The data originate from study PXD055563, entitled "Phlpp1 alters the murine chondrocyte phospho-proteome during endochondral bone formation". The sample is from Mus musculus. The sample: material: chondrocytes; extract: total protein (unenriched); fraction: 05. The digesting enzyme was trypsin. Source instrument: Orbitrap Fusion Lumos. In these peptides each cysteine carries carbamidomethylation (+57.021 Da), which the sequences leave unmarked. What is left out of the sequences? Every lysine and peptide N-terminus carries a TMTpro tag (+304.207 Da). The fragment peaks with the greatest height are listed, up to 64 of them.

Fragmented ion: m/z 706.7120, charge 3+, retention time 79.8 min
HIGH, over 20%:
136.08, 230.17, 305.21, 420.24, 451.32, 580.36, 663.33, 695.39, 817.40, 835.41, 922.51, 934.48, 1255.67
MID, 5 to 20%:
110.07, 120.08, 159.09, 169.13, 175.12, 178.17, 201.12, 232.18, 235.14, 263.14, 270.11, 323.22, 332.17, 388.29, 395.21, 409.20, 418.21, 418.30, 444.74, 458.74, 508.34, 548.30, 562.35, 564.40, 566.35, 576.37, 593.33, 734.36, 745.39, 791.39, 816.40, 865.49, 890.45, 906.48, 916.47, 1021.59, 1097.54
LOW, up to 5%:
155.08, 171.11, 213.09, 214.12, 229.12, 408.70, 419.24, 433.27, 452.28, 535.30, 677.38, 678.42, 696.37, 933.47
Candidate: N[+0.9840]QDATVYVGGLDEK
Assignment confidence: confident, 99%
PTMs: deamidation on N1; Elemental formula: C80[13C]14H150N18[15N]4O32; Calculated monoisotopic mass: 2117.1138 Da; Error: +0.2 ppm; Intensity explained: 64%; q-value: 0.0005; Taxon: Mus musculus; Neutral mass: 2117.114 Da; Stretches of unproven order: G10-L11
Explained peaks:
  451.32 y1
  580.36 y2
  695.39 y3
  865.49 y5
  922.51 y6
  1021.59 y7
  420.24 b1
  548.30 b2
  663.33 b3
  734.36 b4
  835.41 b5
  934.48 b6
  1097.54 b7
  562.35 y2-H2O
  677.38 y3-H2O
  817.40 b5-H2O
  916.47 b6-H2O
  906.48 a6
  171.11 int GL
  201.12 int TV
  214.12 int VGG
  229.12 int LD
  235.14 int VY-CO
  263.14 int VY
  136.08 imm(Y)
  305.21 cleaved tag